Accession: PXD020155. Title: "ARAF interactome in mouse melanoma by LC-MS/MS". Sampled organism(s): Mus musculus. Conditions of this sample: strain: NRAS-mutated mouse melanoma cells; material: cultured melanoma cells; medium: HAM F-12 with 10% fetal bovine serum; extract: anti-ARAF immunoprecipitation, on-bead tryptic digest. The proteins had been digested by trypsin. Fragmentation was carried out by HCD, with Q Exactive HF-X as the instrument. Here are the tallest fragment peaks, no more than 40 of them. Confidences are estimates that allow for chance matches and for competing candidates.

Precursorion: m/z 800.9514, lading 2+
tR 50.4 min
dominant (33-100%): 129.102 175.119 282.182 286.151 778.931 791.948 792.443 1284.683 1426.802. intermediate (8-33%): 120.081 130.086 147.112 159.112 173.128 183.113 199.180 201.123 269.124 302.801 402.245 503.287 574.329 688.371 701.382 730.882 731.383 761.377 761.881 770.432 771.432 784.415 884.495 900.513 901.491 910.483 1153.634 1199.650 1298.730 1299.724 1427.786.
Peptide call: VTVMNRVLNATVQR (very strong)
Modified residues: none; Formula: C67H121N23O20S; Theoretical neutral mass: 1599.8879 Da; Precursor mass error: +0.2 ppm; Share of listed intensity explained: 56%; Backbone bonds with an ion: 8 of 13; Organism: Mus musculus; Observed mass: 1599.888 Da; Residues the ladder does not order: V1-T2, V3-R6, V7-L8
Fragment matches: 173.13 (a2), 175.12 (y1), 183.11 (b2-H2O), 201.12 (b2), 282.18 (b3-H2O), 286.15 (y2-NH3), 402.25 (y3), 503.29 (y4), 574.33 (y5), 688.37 (y6), 701.38 (b6), 791.95 (precursor-H2O++), 792.44 (precursor-NH3++), 900.51 (y8), 1153.63 (y10-NH3), 1199.65 (b11), 1284.68 (y11-NH3), 1298.73 (b12), 1299.72 (b12 isotope), 1426.80 (b13)